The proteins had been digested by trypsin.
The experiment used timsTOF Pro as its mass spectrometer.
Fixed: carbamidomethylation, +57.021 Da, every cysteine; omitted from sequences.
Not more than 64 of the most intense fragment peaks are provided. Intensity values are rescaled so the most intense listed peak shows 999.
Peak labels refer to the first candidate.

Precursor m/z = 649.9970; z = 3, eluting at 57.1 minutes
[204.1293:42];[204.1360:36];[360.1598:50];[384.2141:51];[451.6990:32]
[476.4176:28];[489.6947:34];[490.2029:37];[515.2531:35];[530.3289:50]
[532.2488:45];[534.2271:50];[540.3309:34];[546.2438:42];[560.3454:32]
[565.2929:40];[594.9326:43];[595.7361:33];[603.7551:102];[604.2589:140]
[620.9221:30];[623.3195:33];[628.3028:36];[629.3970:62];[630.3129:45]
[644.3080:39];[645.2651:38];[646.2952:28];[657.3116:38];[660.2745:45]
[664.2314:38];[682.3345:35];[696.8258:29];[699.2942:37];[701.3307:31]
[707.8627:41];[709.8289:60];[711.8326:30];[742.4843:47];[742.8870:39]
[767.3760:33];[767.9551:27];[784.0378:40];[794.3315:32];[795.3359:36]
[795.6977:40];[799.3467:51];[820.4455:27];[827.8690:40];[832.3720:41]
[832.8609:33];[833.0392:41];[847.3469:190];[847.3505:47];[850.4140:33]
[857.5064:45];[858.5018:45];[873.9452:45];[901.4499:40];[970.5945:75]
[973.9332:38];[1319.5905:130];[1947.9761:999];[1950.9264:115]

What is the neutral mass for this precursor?
It comes to 1946.969 Da, via (m/z − 1.00728) × 3.

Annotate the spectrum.
m/z 204.1360: y(2)
m/z 360.1598: int MLD
m/z 489.6947: b(7)^2+
m/z 530.3289: y(5)
m/z 546.2438: b(8)^2+
m/z 603.7551: b(9)^2+
m/z 604.2589: b(9)^2+ iso1
m/z 629.3970: y(6)
m/z 701.3307: b(11)-17^2+
m/z 709.8289: b(11)^2+
m/z 742.4843: y(7)
m/z 847.3505: b(6)
m/z 857.5064: y(8)
m/z 901.4499: b(15)^2+
m/z 970.5945: y(9)
m/z 1319.5905: b(10)
m/z 1947.9761: precursor

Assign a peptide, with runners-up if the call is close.
M[Oxidation]YNRHEMLDIVIVNGK
Confidence in the match: high